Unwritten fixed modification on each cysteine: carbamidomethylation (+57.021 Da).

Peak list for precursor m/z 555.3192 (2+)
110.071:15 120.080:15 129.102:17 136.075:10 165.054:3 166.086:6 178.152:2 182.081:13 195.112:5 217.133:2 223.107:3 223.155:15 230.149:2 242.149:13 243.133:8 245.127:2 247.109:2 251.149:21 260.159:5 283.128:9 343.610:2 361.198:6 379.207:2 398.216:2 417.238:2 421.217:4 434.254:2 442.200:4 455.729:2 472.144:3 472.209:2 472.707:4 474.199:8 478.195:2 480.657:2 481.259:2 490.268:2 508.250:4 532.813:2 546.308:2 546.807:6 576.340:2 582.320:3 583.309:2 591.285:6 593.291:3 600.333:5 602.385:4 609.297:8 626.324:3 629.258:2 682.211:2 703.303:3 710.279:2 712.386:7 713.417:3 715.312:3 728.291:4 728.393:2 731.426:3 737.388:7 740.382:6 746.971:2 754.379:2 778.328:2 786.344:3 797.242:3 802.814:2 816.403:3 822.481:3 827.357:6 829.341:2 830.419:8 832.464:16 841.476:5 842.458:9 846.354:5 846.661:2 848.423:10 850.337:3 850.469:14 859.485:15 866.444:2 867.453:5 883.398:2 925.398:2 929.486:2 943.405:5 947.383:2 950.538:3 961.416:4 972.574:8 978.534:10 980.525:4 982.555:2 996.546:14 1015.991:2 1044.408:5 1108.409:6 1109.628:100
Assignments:
- y2, 260.159
- y5, 602.385
- y6, 731.426
- y7, 859.485
- y8, 972.574
- b2, 251.149
- b3, 379.207
- b4, 508.250
- b5, 609.297
- b6, 737.388
- b7, 850.469
- b8, 978.534
- y2-H2O, 242.149
- y2-NH3, 243.133
- y6-H2O, 713.417
- y7-H2O, 841.476
- y7-NH3, 842.458
- b3-H2O, 361.198
- b5-H2O, 591.285
- b7-H2O, 832.464
- b8-NH3++, 481.259
- a2, 223.155
- a7, 822.481
- a8, 950.538
- precursor-H2O++, 546.308
- precursor-NH3++, 546.807
- precursor, 1109.628
- imm. H, 110.071
Best hit: HLQETKLQL
Match probability: 99%
Other candidates: none
Modifications: none
Elemental formula: C49H84N14O15
Monoisotopic mass: 1108.6241 Da
Intensity explained: 52%
Bond coverage: 8 of 8
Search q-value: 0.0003
Protein match: Kinesin-like protein KIF11 (KIF11, P52732)
Protein positions: 467-475
Precursor neutral mass: 1108.624 Da

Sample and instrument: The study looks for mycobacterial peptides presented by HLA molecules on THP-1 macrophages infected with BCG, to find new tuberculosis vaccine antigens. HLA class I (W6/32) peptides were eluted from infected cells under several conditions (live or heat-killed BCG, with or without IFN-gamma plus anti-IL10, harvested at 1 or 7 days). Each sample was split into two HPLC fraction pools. Proteolytic digestion was not part of the sample preparation. Instrument = Orbitrap Fusion Lumos.